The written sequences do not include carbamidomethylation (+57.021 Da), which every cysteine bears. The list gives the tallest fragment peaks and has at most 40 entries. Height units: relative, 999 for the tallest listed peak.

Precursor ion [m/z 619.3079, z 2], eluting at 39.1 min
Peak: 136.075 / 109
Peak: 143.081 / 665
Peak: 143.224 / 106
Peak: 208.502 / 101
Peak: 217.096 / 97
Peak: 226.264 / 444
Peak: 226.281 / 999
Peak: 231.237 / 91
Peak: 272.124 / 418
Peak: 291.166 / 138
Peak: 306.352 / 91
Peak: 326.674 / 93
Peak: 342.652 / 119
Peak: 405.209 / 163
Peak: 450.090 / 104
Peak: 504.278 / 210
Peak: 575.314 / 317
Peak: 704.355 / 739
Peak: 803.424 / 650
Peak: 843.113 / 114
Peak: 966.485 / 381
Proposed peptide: AAEYVEAVNSGK
Estimated confidence: 0.99
Intensity explained: 62% | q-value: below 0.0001 | Source protein: Eukaryotic translation initiation factor 3 subunit F (CHLRE_16g654500v5, A0A2K3CT30) | Organism: Chlamydomonas reinhardtii | Neutral mass: 1236.601 Da | Order taken from the database: S10-K12
Peak annotations: {"Y immonium": 136.075, "b2": 143.081, "b3": 272.124, "y3": 291.166, "y4": 405.209, "y5": 504.278, "y6": 575.314, "y7": 704.355, "y8": 803.424, "y9": 966.485}

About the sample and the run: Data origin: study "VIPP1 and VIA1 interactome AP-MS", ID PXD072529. The study covers Synechocystis sp. PCC 6803 and Chlamydomonas reinhardtii. Digested with trypsin. How were the ions fragmented? By HCD.